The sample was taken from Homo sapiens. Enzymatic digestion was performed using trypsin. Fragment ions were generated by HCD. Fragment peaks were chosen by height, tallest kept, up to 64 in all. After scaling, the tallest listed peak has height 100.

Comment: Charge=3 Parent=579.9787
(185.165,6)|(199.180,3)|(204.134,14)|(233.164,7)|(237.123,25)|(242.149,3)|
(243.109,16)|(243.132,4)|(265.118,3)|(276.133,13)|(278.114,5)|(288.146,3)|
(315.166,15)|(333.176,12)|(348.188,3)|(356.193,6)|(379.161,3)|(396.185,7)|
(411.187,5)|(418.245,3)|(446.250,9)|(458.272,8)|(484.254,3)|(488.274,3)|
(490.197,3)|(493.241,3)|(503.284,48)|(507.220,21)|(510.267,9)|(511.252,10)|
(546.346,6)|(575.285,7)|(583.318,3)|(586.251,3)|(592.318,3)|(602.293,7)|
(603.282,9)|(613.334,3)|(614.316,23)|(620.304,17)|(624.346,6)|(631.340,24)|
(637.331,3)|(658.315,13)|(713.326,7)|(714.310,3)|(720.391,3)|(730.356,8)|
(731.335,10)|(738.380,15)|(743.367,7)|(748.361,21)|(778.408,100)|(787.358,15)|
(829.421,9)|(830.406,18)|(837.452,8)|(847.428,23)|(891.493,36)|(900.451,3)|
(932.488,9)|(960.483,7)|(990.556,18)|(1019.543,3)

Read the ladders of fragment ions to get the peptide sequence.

With a charge of 3+, the precursor at m/z 579.9787 amounts to 1736.914 Da as a neutral molecule.

Beginning at water plus a proton (19.018), read the y ions from the C-terminus:
y2 204.134: +185.116 = perhaps G + K (order unknown)
y3 333.176: +129.042 = E
y5 503.284: +170.108 = perhaps A + V, or G + L/I (order unknown)
y6 631.340: +128.056 = Q
y7 778.408: +147.068 = F
y8 891.493: +113.085 = L/I
y9 990.556: +99.063 = V
Delta mass, final y ion to intact peptide (MH+): 747.37 = a gap of unknown composition

b series from the N-terminal end, starting value H+ (1.007):
b2 265.118: +264.111 = perhaps T + Y (order unknown)
b3 379.161: +114.043 = N
b4 507.220: +128.059 = Q
b5 620.304: +113.084 = L/I
b6 748.361: +128.057 = Q
b7 847.428: +99.067 = V

Partial sequence: <264.111>NQLQVLFQ<170.108>E<185.116>. Leu and Ile weigh the same, so both are written L.

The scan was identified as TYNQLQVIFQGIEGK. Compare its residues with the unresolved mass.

264.111: TY, 264.111 by calculation
170.108: GI, 170.106 by calculation
185.116: GK, 185.116 by calculation
The peptide's calculated mass is 1736.910 Da.

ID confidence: 99%
Peak annotations: 204.134 [y2], 237.123 [a2], 242.149 [QL internal], 243.109 [NQ internal], 243.132 [IE internal], 265.118 [b2], 276.133 [FQ internal], 278.114 [YN internal], 315.166 [y3-18], 333.176 [y3], 356.193 [NQL internal], 379.161 [b3], 446.250 [y8^2+], 484.254 [NQLQ internal], 490.197 [b4-17], 503.284 [y5], 507.220 [b4], 602.293 [b5-18], 603.282 [b5-17], 613.334 [y6-18], 614.316 [y6-17], 620.304 [b5], 631.340 [y6], 730.356 [b6-18], 731.335 [b6-17], 748.361 [b6], 778.408 [y7], 829.421 [b7-18], 830.406 [b7-17], 847.428 [b7], 891.493 [y8], 990.556 [y9]